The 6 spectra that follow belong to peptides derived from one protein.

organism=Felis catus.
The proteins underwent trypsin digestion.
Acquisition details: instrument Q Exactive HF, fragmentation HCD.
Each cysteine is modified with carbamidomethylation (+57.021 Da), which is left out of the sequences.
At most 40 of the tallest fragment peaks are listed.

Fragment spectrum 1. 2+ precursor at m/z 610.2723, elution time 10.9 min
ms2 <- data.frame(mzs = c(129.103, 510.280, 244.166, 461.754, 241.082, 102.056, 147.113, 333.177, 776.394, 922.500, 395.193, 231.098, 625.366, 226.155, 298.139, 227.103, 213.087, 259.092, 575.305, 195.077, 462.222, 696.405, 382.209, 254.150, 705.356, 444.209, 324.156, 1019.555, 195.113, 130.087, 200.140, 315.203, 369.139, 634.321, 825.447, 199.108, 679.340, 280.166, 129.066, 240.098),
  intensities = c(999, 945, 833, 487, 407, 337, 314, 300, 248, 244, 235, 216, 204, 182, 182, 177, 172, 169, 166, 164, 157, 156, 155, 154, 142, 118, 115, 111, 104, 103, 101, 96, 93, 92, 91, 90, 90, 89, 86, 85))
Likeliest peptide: EEEEQIEGEK 99%
Assignments: 102.056 (a1); 129.103 (y1-18); 130.087 (y1-17); 147.113 (y1); 231.098 (a2); 241.082 (b2-18); 259.092 (b2); 333.177 (y3); 444.209 (y4-18); 462.222 (y4); 575.305 (y5)

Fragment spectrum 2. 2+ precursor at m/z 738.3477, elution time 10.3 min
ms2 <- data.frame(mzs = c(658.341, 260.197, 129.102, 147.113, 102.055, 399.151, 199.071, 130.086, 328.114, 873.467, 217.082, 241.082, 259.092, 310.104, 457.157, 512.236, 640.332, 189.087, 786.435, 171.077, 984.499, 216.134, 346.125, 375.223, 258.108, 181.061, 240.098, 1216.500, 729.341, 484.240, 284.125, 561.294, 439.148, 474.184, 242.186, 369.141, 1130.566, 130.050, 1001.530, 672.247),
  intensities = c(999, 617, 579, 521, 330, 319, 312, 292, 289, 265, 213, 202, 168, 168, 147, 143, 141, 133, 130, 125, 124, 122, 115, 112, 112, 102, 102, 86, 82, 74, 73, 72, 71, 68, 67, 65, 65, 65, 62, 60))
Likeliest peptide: ESEEQSKPGEDLK 99%
Assignments: 102.055 (a1); 129.102 (y1-18); 130.086 (y1-17); 147.113 (y1); 189.087 (a2); 199.071 (b2-18); 216.134 (int(SK)); 217.082 (b2); 240.098 (int(EQ-18)); 241.082 (int(EE-18)); 242.186 (y2-18); 258.108 (int(EQ)); 259.092 (int(EE)); 260.197 (y2); 284.125 (int(PGE)); 328.114 (b3-18); 346.125 (b3); 375.223 (y3); 399.151 (int(PGED)); 457.157 (b4-18); 474.184 (int(SEEQ)); 512.236 (int(PGEDL)); 561.294 (y5); 640.332 (y6-18); 658.341 (y6); 672.247 (b6-18); 729.341 (parent-18^2); 786.435 (y7); 873.467 (y8); 984.499 (y9-17); 1001.530 (y9); 1130.566 (y10); 1216.500 (b11)

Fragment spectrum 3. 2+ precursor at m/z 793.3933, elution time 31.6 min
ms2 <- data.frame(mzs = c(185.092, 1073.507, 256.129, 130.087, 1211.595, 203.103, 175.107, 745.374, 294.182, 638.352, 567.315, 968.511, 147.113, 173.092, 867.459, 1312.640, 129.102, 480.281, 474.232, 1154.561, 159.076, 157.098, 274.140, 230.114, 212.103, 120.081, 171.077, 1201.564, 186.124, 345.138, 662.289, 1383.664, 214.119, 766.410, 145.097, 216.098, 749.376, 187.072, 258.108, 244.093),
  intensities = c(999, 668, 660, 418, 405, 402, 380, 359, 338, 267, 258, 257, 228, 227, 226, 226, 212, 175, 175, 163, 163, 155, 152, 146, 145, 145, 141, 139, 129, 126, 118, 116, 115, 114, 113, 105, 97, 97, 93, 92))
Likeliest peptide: TTATGGETTQASSVFK 99%
Assignments: 120.081 (imm(F)); 129.102 (y1-18); 130.087 (y1-17); 145.097 (int(TA-28)); 147.113 (y1); 159.076 (int(TG)); 173.092 (int(TA)); 175.107 (a2); 185.092 (b2-18); 187.072 (int(GE)); 203.103 (b2); 212.103 (int(TQ-18)); 216.098 (int(TGG)); 230.114 (int(TQ)); 244.093 (int(GGE)); 256.129 (b3-18); 274.140 (b3); 294.182 (y2); 345.138 (int(TGGE)); 480.281 (y4); 567.315 (y5); 638.352 (y6); 766.410 (y7); 867.459 (y8); 968.511 (y9); 1154.561 (y11); 1211.595 (y12); 1312.640 (y13)

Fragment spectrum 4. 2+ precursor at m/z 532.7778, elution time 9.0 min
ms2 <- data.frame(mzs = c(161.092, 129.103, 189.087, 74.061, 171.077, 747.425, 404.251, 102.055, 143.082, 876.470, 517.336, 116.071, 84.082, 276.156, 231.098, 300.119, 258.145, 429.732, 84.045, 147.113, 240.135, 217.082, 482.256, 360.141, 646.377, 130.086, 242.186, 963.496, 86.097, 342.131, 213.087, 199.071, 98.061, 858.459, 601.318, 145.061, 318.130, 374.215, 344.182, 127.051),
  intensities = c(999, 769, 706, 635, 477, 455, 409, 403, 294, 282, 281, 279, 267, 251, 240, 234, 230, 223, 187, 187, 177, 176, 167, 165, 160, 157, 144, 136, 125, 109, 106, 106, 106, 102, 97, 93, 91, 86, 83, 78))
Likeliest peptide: TSETEIKEK 99%
Assignments: 74.061 (a1); 84.045 (imm(E-18)); 84.082 (imm(K-17)); 86.097 (imm(L/I)); 102.055 (imm(E)); 129.103 (y1-18); 130.086 (y1-17); 147.113 (y1); 161.092 (a2); 171.077 (b2-18); 189.087 (b2); 199.071 (int(SE-18)); 213.087 (int(ET-18)); 217.082 (int(SE)); 231.098 (int(ET)); 242.186 (int(IK)); 258.145 (y2-18); 276.156 (y2); 300.119 (b3-18); 318.130 (b3); 342.131 (int(ETE-18)); 344.182 (int(TEI)); 360.141 (int(ETE)); 374.215 (y6^2); 404.251 (y3); 429.732 (y7-18^2); 482.256 (y8^2); 517.336 (y4); 646.377 (y5); 747.425 (y6); 858.459 (y7-18); 876.470 (y7); 963.496 (y8)

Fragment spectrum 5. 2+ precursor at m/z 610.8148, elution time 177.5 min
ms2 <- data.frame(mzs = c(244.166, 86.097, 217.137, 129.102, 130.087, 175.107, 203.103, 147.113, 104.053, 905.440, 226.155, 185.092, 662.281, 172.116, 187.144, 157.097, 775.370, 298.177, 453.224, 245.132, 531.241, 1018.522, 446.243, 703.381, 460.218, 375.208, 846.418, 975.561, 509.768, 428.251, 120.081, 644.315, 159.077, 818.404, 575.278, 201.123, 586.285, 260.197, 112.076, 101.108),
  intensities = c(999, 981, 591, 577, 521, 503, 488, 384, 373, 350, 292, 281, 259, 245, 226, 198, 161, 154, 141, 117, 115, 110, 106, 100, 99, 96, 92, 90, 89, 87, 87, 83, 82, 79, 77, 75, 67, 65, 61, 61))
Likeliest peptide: TTISDKEAMPK 99%
Assignments: 86.097 (imm(L/I)); 101.108 (imm(K)); 104.053 (imm(M)); 129.102 (y1-18); 130.087 (y1-17); 147.113 (y1); 175.107 (a2); 185.092 (b2-18); 201.123 (int(IS)); 203.103 (b2); 226.155 (y2-18); 244.166 (y2); 298.177 (b3-18); 375.208 (y3); 446.243 (y4); 453.224 (y8^2); 509.768 (y9^2); 703.381 (y6); 818.404 (y7); 846.418 (b8); 905.440 (y8); 1018.522 (y9)

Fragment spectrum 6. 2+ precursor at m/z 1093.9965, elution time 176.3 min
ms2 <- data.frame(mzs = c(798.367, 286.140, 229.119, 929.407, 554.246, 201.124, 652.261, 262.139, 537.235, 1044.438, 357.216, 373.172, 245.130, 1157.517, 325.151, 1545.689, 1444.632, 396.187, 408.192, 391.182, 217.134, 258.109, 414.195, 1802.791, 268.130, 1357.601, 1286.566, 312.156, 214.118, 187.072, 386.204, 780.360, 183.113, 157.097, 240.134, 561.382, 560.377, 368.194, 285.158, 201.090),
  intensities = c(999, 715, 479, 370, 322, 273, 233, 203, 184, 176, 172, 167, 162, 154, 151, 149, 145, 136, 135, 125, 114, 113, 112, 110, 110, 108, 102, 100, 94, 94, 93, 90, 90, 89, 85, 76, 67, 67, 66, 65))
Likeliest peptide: VEGVGAETSAELDMPFYEDK 99%
Assignments: 157.097 (int(GV)); 187.072 (int(EG)); 201.124 (a2); 214.118 (int(GVG)); 217.134 (int(PF-28)); 229.119 (b2); 245.130 (int(PF)); 258.109 (int(GAE)); 262.139 (y2); 268.130 (b3-18); 285.158 (int(GVGA)); 286.140 (b3); 373.172 (y3-18); 391.182 (y3); 408.192 (int(PFY)); 537.235 (int(PFYE)); 554.246 (y4); 652.261 (int(PFYED)); 780.360 (y6-18); 798.367 (y6); 929.407 (y7); 1044.438 (y8); 1157.517 (y9); 1286.566 (y10); 1357.601 (y11); 1444.632 (y12); 1545.689 (y13); 1802.791 (y16)

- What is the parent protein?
  Microtubule-associated protein (MAP2, A0ABI7YUH5).